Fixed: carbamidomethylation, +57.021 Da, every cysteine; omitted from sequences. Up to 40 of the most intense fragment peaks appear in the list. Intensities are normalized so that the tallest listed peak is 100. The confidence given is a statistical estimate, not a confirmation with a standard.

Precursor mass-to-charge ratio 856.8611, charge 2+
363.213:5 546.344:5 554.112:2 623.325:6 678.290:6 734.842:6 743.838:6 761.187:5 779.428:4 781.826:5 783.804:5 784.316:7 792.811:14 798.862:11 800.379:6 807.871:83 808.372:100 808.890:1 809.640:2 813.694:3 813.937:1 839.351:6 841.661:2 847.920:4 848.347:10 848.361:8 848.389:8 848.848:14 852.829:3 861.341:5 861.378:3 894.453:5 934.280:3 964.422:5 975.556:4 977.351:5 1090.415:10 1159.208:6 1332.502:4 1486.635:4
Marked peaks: y6+ 623.325 | b6+ 861.341 | b8+ 1090.415 | b11+ 1332.502 | b13++ 783.804 | y3-H2O+ 363.213 | y9-NH3+ 964.422 | prec-H3PO4++ 807.871 | prec-NH3++ 848.347 | prec-H3PO4++ iso1 808.372 | prec-NH3++ iso1 848.848
Top hit: RRHS[Phospho]DENDGGQPHK
Certainty: probable, 90%
Lower-ranked matches: n/a
Calculated monoisotopic mass: 1711.7176 Da
Precursor mass error: -5.8 ppm
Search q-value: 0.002
Protein match: Nuclear cap-binding protein subunit 1 (NCBP1, Q09161)
Protein positions: 4-17
Measured neutral mass: 1711.708 Da
Residues the ladder does not order: R1-E6, N7-D8, G9-Q11, P12-H13

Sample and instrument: The sample originates from Homo sapiens. For digestion, trypsin was used. MS instrument: autoflex.